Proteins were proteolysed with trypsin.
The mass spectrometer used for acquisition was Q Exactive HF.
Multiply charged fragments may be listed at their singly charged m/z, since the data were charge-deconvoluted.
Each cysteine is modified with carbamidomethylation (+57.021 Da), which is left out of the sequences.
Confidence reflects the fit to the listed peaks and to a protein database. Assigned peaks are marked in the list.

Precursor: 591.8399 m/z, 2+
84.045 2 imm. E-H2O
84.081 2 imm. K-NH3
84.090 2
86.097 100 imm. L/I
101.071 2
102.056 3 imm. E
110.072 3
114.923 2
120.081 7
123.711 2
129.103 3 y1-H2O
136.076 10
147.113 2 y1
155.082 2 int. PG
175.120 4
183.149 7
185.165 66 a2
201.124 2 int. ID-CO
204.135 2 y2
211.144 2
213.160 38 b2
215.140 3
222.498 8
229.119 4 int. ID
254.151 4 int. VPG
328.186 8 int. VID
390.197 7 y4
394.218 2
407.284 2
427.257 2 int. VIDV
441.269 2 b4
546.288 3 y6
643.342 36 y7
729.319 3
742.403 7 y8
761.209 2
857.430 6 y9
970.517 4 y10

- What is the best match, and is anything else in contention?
  IVIDVPGVGEGK
Chance of being right: 99%

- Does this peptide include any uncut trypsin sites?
  None present.